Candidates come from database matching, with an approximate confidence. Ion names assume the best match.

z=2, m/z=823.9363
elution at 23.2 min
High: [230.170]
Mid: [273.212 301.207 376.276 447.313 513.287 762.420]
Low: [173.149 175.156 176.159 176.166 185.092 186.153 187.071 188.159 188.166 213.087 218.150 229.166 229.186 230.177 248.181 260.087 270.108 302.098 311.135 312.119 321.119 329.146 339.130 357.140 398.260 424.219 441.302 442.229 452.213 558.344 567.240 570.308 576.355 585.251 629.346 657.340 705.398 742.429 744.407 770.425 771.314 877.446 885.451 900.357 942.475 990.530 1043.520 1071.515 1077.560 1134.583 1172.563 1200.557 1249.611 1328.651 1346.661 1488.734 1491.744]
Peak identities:
mz,ion
376.276,y1+
447.313,y2+
576.355,y3+
705.398,y4+
762.420,y5+
877.446,y6+
990.530,y7+
1077.560,y8+
1134.583,y9+
1249.611,y10+
1346.661,y11+
301.207,b1+
398.260,b2+
513.287,b3+
570.308,b4+
657.340,b5+
770.425,b6+
885.451,b7+
942.475,b8+
1071.515,b9+
1200.557,b10+
558.344,y3-H2O+
744.407,y5-H2O+
1328.651,y11-H2O+
273.212,a1+
629.346,a5+
742.429,a6+
1043.520,a9+
1172.563,a10+
185.092,internal-PD-CO
187.071,internal-GE
213.087,internal-PD
260.087,internal-DGS
270.108,internal-PDG
302.098,internal-DGE
357.140,internal-PDGS
585.251,internal-PDGSLD
230.170,intact tag
Peptide call: [TMT6plex]-APDGSLDGEEAK[TMT6plex]
ID confidence: 0.99
Formula: C64[13C]8H117N15[15N]2O26
Calculated mass: 1645.8565 Da
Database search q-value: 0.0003
Protein match: Chloride intracellular channel protein 6 (Clic6, Q811Q2)
Location: 317-328
Protein's organism: Rattus norvegicus
Neutral mass: 1645.858 Da

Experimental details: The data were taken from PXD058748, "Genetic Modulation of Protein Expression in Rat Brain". The sample under study is from Rattus norvegicus. Experimental condition: material: whole brain. For digestion, trypsin was used. Instrument: Orbitrap Fusion, HCD.